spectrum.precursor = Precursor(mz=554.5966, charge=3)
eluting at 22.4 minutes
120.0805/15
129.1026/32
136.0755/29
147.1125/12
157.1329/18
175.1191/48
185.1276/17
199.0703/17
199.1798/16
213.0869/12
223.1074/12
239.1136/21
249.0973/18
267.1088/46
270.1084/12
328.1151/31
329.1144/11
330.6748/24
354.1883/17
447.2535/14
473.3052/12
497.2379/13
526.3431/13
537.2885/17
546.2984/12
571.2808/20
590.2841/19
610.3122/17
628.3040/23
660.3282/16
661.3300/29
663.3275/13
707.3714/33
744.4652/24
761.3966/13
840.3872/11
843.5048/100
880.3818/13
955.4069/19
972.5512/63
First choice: DRTPTGPDDPYAASAK
Chance of being right: 90%
Competing matches: none in contention
Elemental formula: C70H108N20O27; Theoretical neutral mass: 1660.7693 Da; Mass error: -0.8 ppm; Source protein: Fibronectin type-III domain-containing protein (FRAAL5892, Q0RDF2); Protein positions: 935-950; Species: Frankia alni; Neutral mass: 1660.768 Da; Order taken from the database: D1-T5, P7-D8, A12-A15
Fragment matches:
147.11,y1+
447.25,y5+
610.31,y6+
707.37,y7+
354.19,y7++
571.28,b5+
628.30,b6+
840.39,b8+
955.41,b9+
129.10,y1-H2O+
270.11,internal GPD
328.12,internal PDD
136.08,immonium Y

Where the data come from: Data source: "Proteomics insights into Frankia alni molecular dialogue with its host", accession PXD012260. The sample was obtained from Frankia alni ACN14a. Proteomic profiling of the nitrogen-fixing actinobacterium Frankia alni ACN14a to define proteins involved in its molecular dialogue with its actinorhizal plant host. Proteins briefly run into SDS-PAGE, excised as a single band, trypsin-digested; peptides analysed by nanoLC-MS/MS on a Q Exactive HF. Sample conditions: strain: ACN14a. Digestion protease: trypsin.